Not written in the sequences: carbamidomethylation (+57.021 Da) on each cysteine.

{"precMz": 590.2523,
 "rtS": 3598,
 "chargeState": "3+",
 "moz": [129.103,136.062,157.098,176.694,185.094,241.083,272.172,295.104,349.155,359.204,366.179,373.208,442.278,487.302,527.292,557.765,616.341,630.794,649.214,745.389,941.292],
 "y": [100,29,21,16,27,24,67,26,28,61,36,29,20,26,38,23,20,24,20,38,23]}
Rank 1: QNS[Phospho]VEQEEEEKSPR
Probability correct: 90%
Alternative assignments: nothing close
Elemental formula: C67H110N21O33P; Monoisotopic mass: 1767.7313 Da; Backbone bonds with an ion: 6 of 13; Source protein: Anoctamin (anoh-2, H2L2L3); Observed mass: 1767.735 Da
Ions assigned:
272.172	y2
359.204	y3
745.389	y6
487.302	y4
630.794	y10^2+
557.765	y9-17^2+
616.341	y5

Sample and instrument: The material is from Caenorhabditis elegans. Sample conditions: material: whole animals, neuronal proteins labelled by TurboID; genotype: pan-neuronal pkc-1(A160E) gain of function; pan-neuronal TurboID; time: young adult; extract: streptavidin-enriched proteins, phosphopeptides. Proteins were proteolysed with trypsin. Tandem mass spectra were obtained on Q Exactive HF by means of HCD fragmentation.